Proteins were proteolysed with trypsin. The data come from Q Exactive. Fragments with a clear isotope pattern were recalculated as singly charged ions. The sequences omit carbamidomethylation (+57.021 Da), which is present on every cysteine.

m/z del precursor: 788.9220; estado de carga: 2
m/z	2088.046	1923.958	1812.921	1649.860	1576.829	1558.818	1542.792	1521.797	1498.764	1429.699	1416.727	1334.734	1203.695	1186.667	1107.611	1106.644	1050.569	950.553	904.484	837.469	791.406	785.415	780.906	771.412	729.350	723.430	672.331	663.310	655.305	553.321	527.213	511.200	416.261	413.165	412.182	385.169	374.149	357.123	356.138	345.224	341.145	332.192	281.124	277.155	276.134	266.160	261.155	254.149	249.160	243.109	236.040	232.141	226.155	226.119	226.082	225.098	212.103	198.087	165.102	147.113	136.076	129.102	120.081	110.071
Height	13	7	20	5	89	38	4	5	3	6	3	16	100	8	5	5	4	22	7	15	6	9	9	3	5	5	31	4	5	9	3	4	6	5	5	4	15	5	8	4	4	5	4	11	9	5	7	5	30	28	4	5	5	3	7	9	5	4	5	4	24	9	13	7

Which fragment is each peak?
232.141 = y2 +GR, 345.224 = y3 +L, 416.261 = y4 +A, 553.321 = y5 +H, 723.430 = y7 +GI, 837.469 = y8 +N, 950.553 = y9 +I, 1106.644 = y11 +GV, 1203.695 = y12 +P, 1334.734 = y13 +M, 243.109 = b2 +QN, 374.149 = b3 +M, 1186.667 = y12-NH3, 225.098 = b2-H2O, 226.082 = b2-NH3, 356.138 = b3-H2O, 357.123 = b3-NH3, 511.200 = b5-NH3, 1576.829 = p, 254.149 = int. PGV, 110.071 = H immonium

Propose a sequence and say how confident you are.
QNMPGVINGIHALGR
Estimated confidence: 99%